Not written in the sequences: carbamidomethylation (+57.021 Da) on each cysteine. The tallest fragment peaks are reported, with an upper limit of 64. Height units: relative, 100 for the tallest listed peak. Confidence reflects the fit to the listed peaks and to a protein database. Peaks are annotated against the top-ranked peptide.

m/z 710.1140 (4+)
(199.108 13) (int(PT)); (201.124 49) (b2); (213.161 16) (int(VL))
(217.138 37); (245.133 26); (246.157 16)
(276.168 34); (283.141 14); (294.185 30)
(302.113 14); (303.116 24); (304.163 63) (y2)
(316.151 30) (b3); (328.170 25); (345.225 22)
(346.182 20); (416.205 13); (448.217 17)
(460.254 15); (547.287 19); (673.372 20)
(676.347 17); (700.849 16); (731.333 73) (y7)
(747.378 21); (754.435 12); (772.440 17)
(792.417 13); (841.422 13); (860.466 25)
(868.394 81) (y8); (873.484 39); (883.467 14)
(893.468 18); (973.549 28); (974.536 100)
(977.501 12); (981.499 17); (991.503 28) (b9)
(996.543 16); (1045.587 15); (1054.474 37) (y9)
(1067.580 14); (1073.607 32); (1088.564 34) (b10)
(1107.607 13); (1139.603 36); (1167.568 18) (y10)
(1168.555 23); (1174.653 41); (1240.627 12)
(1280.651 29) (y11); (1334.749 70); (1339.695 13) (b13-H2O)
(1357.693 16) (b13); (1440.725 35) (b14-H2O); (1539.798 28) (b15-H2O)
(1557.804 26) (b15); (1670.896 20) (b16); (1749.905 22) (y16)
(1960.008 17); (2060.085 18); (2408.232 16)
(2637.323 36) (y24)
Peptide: SLDIHRPDGPPTATVLLWHGTGPDER - 90%
PTMs: none; Formula: C125H193N37O39; Calculated monoisotopic mass: 2836.4256 Da; Explained intensity: 39%; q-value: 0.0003; From protein: Hydrolase (SRIMR7_24370, A0ABY3Z566)

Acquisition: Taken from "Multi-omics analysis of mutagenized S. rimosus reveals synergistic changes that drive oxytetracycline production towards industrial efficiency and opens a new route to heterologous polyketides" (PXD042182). Biological source: Streptomyces rimosus subsp. rimosus. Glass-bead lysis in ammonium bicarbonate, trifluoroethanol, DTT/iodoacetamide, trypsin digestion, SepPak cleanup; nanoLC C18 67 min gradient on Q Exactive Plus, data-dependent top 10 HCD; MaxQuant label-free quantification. Recorded for this sample: material: cells. Proteins were digested with trypsin. Fragments with a clear isotope pattern were recalculated as singly charged ions.